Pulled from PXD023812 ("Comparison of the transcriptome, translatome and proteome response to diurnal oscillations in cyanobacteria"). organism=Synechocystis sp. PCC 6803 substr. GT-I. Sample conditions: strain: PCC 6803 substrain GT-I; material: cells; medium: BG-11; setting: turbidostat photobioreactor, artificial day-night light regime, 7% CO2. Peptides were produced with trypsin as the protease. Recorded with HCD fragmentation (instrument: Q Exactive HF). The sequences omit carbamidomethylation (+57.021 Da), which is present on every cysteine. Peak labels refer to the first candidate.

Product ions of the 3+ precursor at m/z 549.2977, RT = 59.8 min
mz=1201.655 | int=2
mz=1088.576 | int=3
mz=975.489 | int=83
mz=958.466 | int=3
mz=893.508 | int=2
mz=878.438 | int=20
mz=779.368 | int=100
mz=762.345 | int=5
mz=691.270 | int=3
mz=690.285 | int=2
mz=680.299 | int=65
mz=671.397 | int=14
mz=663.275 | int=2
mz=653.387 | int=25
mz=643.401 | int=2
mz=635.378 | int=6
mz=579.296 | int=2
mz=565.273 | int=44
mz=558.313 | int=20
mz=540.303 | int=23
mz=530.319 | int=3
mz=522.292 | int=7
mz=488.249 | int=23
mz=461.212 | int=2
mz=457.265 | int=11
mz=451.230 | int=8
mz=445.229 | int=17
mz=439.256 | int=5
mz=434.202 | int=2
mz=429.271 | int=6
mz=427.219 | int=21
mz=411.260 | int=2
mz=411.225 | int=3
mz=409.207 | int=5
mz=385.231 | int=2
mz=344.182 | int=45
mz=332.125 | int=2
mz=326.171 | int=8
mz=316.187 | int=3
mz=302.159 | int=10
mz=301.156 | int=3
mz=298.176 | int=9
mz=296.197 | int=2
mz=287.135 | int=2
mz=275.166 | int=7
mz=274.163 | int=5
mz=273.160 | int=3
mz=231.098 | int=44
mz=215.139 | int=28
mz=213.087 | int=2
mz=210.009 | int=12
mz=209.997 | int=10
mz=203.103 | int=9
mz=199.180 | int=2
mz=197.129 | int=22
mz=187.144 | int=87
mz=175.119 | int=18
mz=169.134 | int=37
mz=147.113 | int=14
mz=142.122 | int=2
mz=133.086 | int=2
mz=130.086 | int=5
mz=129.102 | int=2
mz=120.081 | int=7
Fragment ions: 175.12 y1 +R, 451.23 y3 +FE, 565.27 y4 +N, 680.30 y5 +D, 779.37 y6 +V, 878.44 y7 +V, 975.49 y8 +P, 488.25 y8^2, 1088.58 y9 +L, 1201.66 y10 +L, 215.14 b2 +TI, 316.19 b3 +T, 445.23 b4 +E, 558.31 b5 +L, 671.40 b6 +L, 287.14 y2-NH3, 434.20 y3-NH3, 663.28 y5-NH3, 762.35 y6-NH3, 958.47 y8-NH3, 197.13 b2-H2O, 298.18 b3-H2O, 427.22 b4-H2O, 540.30 b5-H2O, 653.39 b6-H2O, 187.14 a2, 530.32 a5, 643.40 a6, 203.10 TE-CO internal, 213.09 TE-H2O internal, 231.10 TE internal, 296.20 PVV internal, 326.17 ITE-H2O internal, 344.18 ITE internal, 411.23 PVVD internal, 457.27 ITEL internal, 120.08 Imm-F
Rank 1: TITELLPVVDNFER, very high, 99%
Calculated mass: 1644.8723 Da; Precursor mass error: -0.6 ppm; Explained intensity: 83%; Protein: Protein GrpE (grpE, Q59978); Protein's organism: Synechocystis sp.; Stretches of unproven order: T1-I2, F12-E13